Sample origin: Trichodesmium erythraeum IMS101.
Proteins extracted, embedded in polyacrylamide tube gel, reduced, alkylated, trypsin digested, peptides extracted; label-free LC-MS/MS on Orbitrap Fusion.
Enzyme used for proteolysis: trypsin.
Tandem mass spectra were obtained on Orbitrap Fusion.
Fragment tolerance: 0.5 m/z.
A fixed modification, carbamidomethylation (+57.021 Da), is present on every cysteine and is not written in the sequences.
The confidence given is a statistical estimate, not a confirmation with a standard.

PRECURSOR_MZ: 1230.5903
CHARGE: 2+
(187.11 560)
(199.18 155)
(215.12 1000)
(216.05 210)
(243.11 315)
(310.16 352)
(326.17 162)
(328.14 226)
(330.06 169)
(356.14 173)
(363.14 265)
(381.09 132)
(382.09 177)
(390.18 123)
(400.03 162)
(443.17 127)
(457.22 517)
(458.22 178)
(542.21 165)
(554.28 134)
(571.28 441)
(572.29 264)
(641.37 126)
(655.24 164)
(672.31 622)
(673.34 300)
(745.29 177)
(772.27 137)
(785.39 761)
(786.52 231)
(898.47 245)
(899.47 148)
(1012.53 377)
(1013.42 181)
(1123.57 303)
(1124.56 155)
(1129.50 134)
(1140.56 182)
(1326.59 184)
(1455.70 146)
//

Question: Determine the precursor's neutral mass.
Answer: 2459.166 Da, obtained as 2 × (m/z − 1.00728).

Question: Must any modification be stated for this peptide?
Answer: The answer is no.

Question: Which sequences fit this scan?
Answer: TLIESNSMEEWQNLLTNFYK
Estimated probability: 0.99
Runners-up: none

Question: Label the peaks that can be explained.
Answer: 187.11: a2, 215.12: b2, 310.16: y2, 328.14: b3, 457.22: y3 or b4, 554.28: y4-17, 571.28: y4, 641.37: b6-17, 655.24: y5-17, 672.31: y5, 673.34: y5 13C, 745.29: b7, 785.39: y6, 786.52: y6 13C, 898.47: y7, 899.47: y7 13C, 1012.53: y8, 1013.42: y8 13C, 1123.57: y18^2 or y9-17, 1140.56: y9, 1326.59: y10, 1455.70: y11